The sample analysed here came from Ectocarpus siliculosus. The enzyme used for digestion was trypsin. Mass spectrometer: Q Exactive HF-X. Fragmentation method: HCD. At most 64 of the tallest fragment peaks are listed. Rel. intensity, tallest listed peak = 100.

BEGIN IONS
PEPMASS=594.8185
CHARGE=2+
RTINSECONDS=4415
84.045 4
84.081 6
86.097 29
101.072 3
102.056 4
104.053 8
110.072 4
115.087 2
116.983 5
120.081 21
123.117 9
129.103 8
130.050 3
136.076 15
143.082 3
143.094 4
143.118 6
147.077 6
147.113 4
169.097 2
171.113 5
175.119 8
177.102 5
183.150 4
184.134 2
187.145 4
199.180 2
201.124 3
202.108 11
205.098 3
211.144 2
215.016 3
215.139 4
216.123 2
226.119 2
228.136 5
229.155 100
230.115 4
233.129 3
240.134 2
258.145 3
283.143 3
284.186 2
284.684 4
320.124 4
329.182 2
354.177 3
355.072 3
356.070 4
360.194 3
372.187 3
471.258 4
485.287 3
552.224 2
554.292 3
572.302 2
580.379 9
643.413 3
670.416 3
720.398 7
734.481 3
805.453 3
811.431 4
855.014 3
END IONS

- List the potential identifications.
  AATQVTGVTMPL
Estimated confidence: 99%
Competing matches: -

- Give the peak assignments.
  84.05 (Q-NH3 immonium) | 86.10 (L/I immonium) | 101.07 (Q immonium) | 104.05 (M immonium) | 115.09 (a2) | 143.08 (b2) | 201.12 (int VT) | 211.14 (y2-H2O) | 226.12 (b3-H2O) | 228.14 (int QV) | 229.16 (y2) | 230.12 (int TQ) | 240.13 (int VTG-H2O) | 258.15 (int VTG) | 329.18 (int TQV) | 354.18 (b4-H2O) | 360.19 (y3) | 372.19 (b4) | 471.26 (b5) | 554.29 (b6-H2O) | 572.30 (b6) | 811.43 (b9-H2O)

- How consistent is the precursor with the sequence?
  The m/z calculates to 594.8183, so the error is +0.4 ppm.

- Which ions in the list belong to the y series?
  y2 and y3.